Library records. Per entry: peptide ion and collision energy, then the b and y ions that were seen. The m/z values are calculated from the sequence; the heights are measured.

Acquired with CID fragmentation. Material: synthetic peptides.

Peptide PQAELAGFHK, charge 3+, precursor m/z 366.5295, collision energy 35
147.113[5] <y1>
216.124[3] <y3²⁺>
226.119[14] <b2>
244.634[23] <y4²⁺>
280.153[32] <y5²⁺>
284.172[5] <y2>
297.156[7] <b3>
336.695[31] <y6²⁺>
401.216[1] <y7²⁺>
426.198[52] <b4>
431.240[10] <y3>
436.735[31] <y8²⁺>
476.238[15] <b9²⁺>
488.262[100] <y4>
500.764[12] <y9²⁺>
539.282[72] <b5>
559.299[29] <y5>
610.320[3] <b6>
667.341[2] <b7>
672.383[3] <y6>
801.425[1] <y7>
814.409[1] <b8>
872.462[1] <y8>

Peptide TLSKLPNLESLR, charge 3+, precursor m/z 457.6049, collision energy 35
175.119[1] <y1>
188.121[2] <y3²⁺>
215.139[15] <b2>
252.642[1] <y4²⁺>
272.179[1] <b5²⁺>
288.203[1] <y2>
302.171[1] <b3>
309.184[2] <y5²⁺>
320.705[1] <b6²⁺>
375.235[6] <y3>
377.727[1] <b7²⁺>
414.732[2] <y7²⁺>
430.266[2] <b4>
434.269[2] <b8²⁺>
471.274[1] <y8²⁺>
498.790[1] <b9²⁺>
504.278[7] <y4>
535.322[2] <y9²⁺>
542.306[1] <b10²⁺>
543.350[1] <b5>
578.838[100] <y10²⁺>
617.362[2] <y5>
635.380[4] <y11²⁺>
640.403[1] <b6>
731.405[1] <y6>
754.446[1] <b7>
828.457[1] <y7>
867.530[1] <b8>
941.541[1] <y8>

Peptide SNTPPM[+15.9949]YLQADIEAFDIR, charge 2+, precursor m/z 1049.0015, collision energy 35
303.130[1] <b3>
400.183[1] <b4>
403.230[2] <y3>
497.235[1] <b5>
525.267[1] <y9²⁺>
550.298[1] <y4>
589.296[1] <y10²⁺>
621.336[4] <y5>
644.271[1] <b6>
727.370[1] <y12²⁺>
750.378[6] <y6>
800.887[1] <y13²⁺>
807.334[2] <b7>
849.414[2] <y14²⁺>
863.462[5] <y7>
897.940[100] <y15²⁺>
920.418[2] <b8>
948.464[21] <y16²⁺>
978.489[5] <y8>
1005.485[1] <y17²⁺>
1048.477[1] <b9>
1049.526[1] <y9>
1119.514[1] <b10>
1177.585[9] <y10>
1234.541[2] <b11>
1290.669[5] <y11>
1347.625[2] <b12>
1453.732[3] <y12>
1476.667[2] <b13>
1547.705[1] <b14>
1600.768[1] <y13>
1694.773[1] <b15>
1697.820[3] <y14>
1794.873[2] <y15>
1809.800[2] <b16>
1895.921[1] <y16>
1922.884[1] <b17>

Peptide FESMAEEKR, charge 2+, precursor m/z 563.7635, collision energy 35
175.119[8] <y1>
277.118[23] <b2>
281.153[1] <y4²⁺>
303.214[43] <y2>
316.672[4] <y5²⁺>
364.150[15] <b3>
382.192[1] <y6²⁺>
425.708[100] <y7²⁺>
432.257[15] <y3>
490.229[24] <y8²⁺>
495.191[2] <b4>
566.228[1] <b5>
632.336[44] <y5>
695.271[5] <b6>
763.377[20] <y6>
824.313[13] <b7>
850.409[100] <y7>
952.408[2] <b8>
979.451[4] <y8>

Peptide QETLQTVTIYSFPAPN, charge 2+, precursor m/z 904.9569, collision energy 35
258.108[1] <b2>
301.151[1] <y3>
359.156[1] <b3>
398.203[18] <y4>
472.240[1] <b4>
545.272[8] <y5>
600.299[3] <b5>
632.304[18] <y6>
701.346[2] <b6>
795.367[100] <y7>
800.415[49] <b7>
908.451[1] <y8>
1009.499[85] <y9>
1014.547[58] <b9>
1108.567[3] <y10>
1177.610[19] <b10>
1209.615[5] <y11>
1264.642[6] <b11>
1337.674[2] <y12>
1411.710[11] <b12>
1450.758[1] <y13>
1508.763[1] <b13>
1551.805[1] <y14>
1579.800[8] <b14>

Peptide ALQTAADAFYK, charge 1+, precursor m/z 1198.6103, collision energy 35
414.235[3] <b4>
457.245[14] <y3>
485.272[5] <b5>
528.282[100] <y4>
556.309[6] <b6>
643.309[49] <y5>
671.336[7] <b7>
714.346[41] <y6>
742.373[28] <b8>
785.383[22] <y7>
886.430[42] <y8>
889.441[32] <b9>
1014.489[11] <y9>
1052.505[19] <b10>
1127.573[4] <y10>

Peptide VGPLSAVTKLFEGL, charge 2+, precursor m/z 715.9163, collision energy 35
254.150[4] <b3>
318.166[12] <y3>
367.234[12] <b4>
404.234[1] <y7²⁺>
427.261[2] <b9²⁺>
453.768[1] <y8²⁺>
454.266[12] <b5>
465.234[20] <y4>
483.803[3] <b10²⁺>
489.287[3] <y9²⁺>
525.303[35] <b6>
532.803[1] <y10²⁺>
557.337[6] <b11²⁺>
578.318[23] <y5>
589.345[3] <y11²⁺>
624.372[51] <b7>
650.369[23] <b13²⁺>
706.413[14] <y6>
725.419[19] <b8>
807.461[100] <y7>
853.514[32] <b9>
906.529[88] <y8>
966.598[63] <b10>
977.567[77] <y9>
1064.599[73] <y10>
1113.667[86] <b11>
1177.683[4] <y11>
1242.709[17] <b12>
1274.735[1] <y12>
1299.731[2] <b13>
1331.757[1] <y13>

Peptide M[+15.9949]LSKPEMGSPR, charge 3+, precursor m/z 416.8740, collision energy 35
136.589[1] <y2²⁺>
175.119[5] <y1>
180.106[1] <y3²⁺>
208.616[1] <y4²⁺>
261.127[11] <b2>
272.172[7] <y2>
274.136[6] <y5²⁺>
287.157[1] <b5²⁺>
338.658[52] <y6²⁺>
348.159[6] <b3>
351.678[2] <b6²⁺>
359.204[4] <y3>
387.184[8] <y7²⁺>
416.225[1] <y4>
445.709[3] <b8²⁺>
451.232[6] <y8²⁺>
476.254[2] <b4>
489.225[1] <b9²⁺>
494.748[100] <y9²⁺>
537.752[3] <b10²⁺>
547.266[8] <y5>
551.290[18] <y10²⁺>
573.307[4] <b5>
676.308[7] <y6>
702.349[3] <b6>
773.361[6] <y7>
833.390[1] <b7>
901.456[1] <y8>

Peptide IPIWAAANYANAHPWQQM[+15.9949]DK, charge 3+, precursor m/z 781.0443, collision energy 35
262.140[1] <y2>
269.121[1] <y4²⁺>
324.228[5] <b3>
333.150[1] <y5²⁺>
409.175[1] <y3>
426.189[1] <y6²⁺>
474.716[3] <y7²⁺>
510.307[6] <b4>
537.234[1] <y4>
543.245[2] <y8²⁺>
578.764[2] <y9²⁺>
581.345[7] <b5>
635.785[3] <y10²⁺>
652.382[5] <b6>
665.292[1] <y5>
671.304[4] <y11²⁺>
697.354[10] <b13²⁺>
723.419[2] <b7>
752.836[14] <y12²⁺>
809.857[16] <y13²⁺>
837.462[2] <b8>
838.920[2] <b15²⁺>
845.376[30] <y14²⁺>
851.372[2] <y6>
880.894[57] <y15²⁺>
902.950[1] <b16²⁺>
916.413[82] <y16²⁺>
948.424[24] <y7>
966.979[1] <b17²⁺>
1000.525[6] <b9>
1009.452[100] <y17²⁺>
1040.497[1] <b18²⁺>
1065.994[44] <y18²⁺>
1071.562[4] <b10>
1085.483[4] <y8>
1098.010[4] <b19²⁺>
1114.521[7] <y19²⁺>
1156.520[1] <y9>
1185.605[1] <b11>
1256.642[3] <b12>
1270.563[1] <y10>
1341.600[1] <y11>
1393.701[1] <b13>
1504.664[1] <y12>
1618.707[1] <y13>